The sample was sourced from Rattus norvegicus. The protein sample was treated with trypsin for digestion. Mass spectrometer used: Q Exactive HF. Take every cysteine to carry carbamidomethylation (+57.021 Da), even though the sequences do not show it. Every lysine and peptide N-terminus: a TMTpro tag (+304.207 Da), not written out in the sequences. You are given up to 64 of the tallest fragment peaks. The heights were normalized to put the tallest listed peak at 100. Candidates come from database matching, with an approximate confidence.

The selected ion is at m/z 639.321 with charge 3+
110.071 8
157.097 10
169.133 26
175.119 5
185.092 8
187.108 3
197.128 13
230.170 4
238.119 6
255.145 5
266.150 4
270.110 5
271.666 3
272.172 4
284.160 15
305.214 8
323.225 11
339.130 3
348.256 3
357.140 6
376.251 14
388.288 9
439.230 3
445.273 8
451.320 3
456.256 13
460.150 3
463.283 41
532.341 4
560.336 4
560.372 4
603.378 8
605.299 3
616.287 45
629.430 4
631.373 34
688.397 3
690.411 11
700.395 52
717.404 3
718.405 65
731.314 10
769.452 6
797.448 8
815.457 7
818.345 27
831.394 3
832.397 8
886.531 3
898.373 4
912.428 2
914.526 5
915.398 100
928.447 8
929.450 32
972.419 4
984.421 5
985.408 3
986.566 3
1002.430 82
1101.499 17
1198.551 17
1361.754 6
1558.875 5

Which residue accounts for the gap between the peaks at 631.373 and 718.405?
The peaks are 87.032 apart, matching serine (S) with residue mass 87.032.

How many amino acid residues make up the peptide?
Peptide length = 16 residues.

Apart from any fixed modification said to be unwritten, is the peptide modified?
No, none.

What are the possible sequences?
1) ASPASPVSPSDCPSPR [near certain]

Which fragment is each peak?
175.119 y1, 272.172 y2, 456.256 y4, 616.287 y5, 731.314 y6, 818.345 y7, 915.398 y8, 1002.430 y9, 1101.499 y10, 1198.551 y11, 376.251 b1, 463.283 b2, 560.336 b3, 631.373 b4, 718.405 b5, 815.457 b6, 914.526 b7, 255.145 y2-NH3, 439.230 y4-NH3, 898.373 y8-NH3, 984.421 y9-H2O, 985.408 y9-NH3, 445.273 b2-H2O, 700.395 b5-H2O, 797.448 b6-H2O, 348.256 a1, 532.341 a3, 603.378 a4, 690.411 a5, 886.531 a7, 157.097 int. SP-CO, 169.133 int. PV-CO, 185.092 int. SP, 187.108 int. VS, 197.128 int. PV, 266.150 int. SPV-H2O, 284.160 int. SPV, 460.150 int. PSDC, 305.214 intact tag

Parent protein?
SAM and SH3 domain containing 1 (Sash1, A0A8I6GLI1), residues 1174 to 1189; number of other genes with the same peptide: 1.